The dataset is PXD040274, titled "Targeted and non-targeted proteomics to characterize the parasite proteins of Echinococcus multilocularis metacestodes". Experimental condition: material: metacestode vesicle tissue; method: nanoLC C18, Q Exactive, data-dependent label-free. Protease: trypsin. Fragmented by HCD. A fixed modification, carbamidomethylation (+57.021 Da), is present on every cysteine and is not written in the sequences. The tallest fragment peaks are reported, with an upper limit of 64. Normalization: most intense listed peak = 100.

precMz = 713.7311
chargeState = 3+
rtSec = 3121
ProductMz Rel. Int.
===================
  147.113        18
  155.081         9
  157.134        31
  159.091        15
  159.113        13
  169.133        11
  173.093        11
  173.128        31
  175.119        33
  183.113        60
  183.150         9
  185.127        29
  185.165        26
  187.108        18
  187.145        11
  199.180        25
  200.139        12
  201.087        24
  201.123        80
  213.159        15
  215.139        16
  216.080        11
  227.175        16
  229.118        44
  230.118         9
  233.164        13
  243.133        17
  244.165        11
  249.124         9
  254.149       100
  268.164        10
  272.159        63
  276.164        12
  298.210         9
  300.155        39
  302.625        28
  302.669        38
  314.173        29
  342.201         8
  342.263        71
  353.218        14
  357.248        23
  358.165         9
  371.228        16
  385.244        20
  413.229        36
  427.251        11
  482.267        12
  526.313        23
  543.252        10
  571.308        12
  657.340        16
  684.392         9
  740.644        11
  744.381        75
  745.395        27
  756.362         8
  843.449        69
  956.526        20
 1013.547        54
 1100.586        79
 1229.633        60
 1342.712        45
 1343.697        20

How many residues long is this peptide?
A total of 20 residues.

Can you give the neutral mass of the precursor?
Take the m/z, subtract 1.00728, multiply what remains by 3, and you get 2138.171 Da.

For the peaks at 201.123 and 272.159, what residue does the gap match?
With a residue mass of 71.037, alanine (A) matches the gap of 71.036.

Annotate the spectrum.
175.12 -> y1 | 276.16 -> y2 | 413.23 -> y3 | 526.31 -> y4 | 657.34 -> y5 | 744.38 -> y6 | 843.45 -> y7 | 956.53 -> y8 | 1013.55 -> y9 | 1100.59 -> y10 | 1229.63 -> y11 | 1342.71 -> y12 | 201.12 -> b2 | 272.16 -> b3 | 385.24 -> b4 | 684.39 -> b7 | 183.11 -> b2-H2O | 254.15 -> b3-H2O | 173.13 -> a2 | 244.17 -> a3 | 357.25 -> a4 | 157.13 -> AL-CO internal | 159.11 -> VS-CO internal | 173.09 -> EA-CO internal | 185.13 -> AL internal | 185.17 -> LV-CO internal | 187.11 -> VS internal | 199.18 -> IL-CO internal | 201.09 -> EA internal | 213.16 -> LV internal | 215.14 -> LE-CO internal | 227.18 -> IL internal | 229.12 -> VE internal | 243.13 -> LE internal | 298.21 -> AIL internal | 300.16 -> VEA internal | 314.17 -> EAI internal | 342.20 -> LVE internal | 371.23 -> SALV internal | 427.25 -> EAIL internal

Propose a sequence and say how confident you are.
LSALVEAILESGIVSMLHTR
Est. probability: 99%

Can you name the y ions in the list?
y1, y2, y3, y4, y5, y6, y7, y8, y9, y10, y11 and y12.

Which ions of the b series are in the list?
b2, b3, b4 and b7.

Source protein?
Pumilio domain containing protein (EmuJ_000166400, A0A087VZQ4), residues 389 to 408.

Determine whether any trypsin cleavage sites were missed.
No, none.